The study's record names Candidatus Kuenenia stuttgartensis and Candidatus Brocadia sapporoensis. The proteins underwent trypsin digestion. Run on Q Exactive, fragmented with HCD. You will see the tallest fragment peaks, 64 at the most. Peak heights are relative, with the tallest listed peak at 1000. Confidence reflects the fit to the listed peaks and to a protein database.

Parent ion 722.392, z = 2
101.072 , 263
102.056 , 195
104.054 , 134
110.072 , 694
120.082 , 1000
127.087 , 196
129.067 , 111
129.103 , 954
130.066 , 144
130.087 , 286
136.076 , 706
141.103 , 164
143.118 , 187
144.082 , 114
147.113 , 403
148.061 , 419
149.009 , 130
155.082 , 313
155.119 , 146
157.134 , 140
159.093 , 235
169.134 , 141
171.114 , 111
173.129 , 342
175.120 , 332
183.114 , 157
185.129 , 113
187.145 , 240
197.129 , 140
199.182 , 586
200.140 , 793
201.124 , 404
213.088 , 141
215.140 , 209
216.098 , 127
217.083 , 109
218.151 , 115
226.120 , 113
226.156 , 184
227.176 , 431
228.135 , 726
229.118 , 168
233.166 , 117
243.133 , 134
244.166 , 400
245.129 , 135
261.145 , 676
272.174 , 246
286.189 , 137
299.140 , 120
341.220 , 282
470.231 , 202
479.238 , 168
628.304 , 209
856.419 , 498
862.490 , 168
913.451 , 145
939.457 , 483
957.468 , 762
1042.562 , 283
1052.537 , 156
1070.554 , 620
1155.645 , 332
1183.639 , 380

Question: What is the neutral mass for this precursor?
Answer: Evaluating 2 × (m/z − 1.00728) gives 1442.769 Da.

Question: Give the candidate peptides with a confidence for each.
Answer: GVAREDIDTILLE (99%)

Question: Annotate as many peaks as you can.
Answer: [(148.06, "y(1)"), (261.15, "y(2)"), (228.14, "b(3)"), (628.30, "b(6)"), (856.42, "b(8)"), (957.47, "b(9)"), (479.24, "b(9)(2+)"), (1070.55, "b(10)"), (1183.64, "b(11)"), (243.13, "y(2)-18"), (939.46, "b(9)-18"), (470.23, "b(9)-18(2+)"), (1052.54, "b(10)-18"), (129.10, "a(2)"), (200.14, "a(3)"), (1042.56, "a(10)"), (1155.65, "a(11)"), (102.06, "Imm-E")]

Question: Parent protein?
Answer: LytR/CpsA/Psr regulator C-terminal domain-containing protein (KsCSTR_42580, Q1PXC6, Kuenenia stuttgartiensis), residues 131 to 143.